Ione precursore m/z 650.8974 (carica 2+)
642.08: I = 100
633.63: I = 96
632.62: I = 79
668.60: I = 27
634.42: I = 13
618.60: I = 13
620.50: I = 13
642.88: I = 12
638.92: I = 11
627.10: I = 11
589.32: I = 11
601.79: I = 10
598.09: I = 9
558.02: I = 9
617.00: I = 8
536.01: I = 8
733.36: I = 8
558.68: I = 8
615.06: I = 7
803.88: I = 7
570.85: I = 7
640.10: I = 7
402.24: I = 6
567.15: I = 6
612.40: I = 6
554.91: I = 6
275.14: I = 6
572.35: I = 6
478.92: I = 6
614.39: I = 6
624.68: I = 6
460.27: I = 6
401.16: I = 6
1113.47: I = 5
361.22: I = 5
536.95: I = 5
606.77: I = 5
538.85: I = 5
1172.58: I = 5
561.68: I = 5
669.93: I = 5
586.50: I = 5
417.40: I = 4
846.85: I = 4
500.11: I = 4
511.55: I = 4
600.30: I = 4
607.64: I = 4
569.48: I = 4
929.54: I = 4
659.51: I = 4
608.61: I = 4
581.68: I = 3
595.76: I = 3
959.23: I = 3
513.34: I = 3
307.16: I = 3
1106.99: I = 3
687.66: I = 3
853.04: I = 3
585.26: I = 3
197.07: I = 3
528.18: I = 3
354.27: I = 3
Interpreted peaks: y5 633.63, b6 668.60, b3-NH3 354.27, parent-H2O²⁺ 642.08
Proposed peptide: KEIIAIPIFEK
Assignment confidence: probable
Mods: none
Calculated monoisotopic mass: 1299.7802 Da
Mass error: +0.0 ppm
Protein match: Outer kinetochore KNL1 complex subunit KNL1 (Knl1, Q66JQ7)
Position in protein: 486-496
Organism: Mus musculus
Stretches of unproven order: K1-I6, P7-K11

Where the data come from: The biological source of the sample is Mus musculus. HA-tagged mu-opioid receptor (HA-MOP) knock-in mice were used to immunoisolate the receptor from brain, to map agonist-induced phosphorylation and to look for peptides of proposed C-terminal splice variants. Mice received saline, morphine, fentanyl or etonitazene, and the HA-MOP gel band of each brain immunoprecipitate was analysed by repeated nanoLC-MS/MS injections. The sample: material: brain HA immunoprecipitate, HA-MOP gel band; genotype: HA-MOP knock-in (HA-tagged Oprm1); treatment: fentanyl; dose: 300 µg/kg i.p; time: 15 min; extract: anti-HA immunoprecipitation, in-gel tryptic digest. enzyme=trypsin. Precursors were fragmented using CID; instrument: LTQ Orbitrap Velos. Fragments were measured at unit resolution, so match them within 0.5 m/z.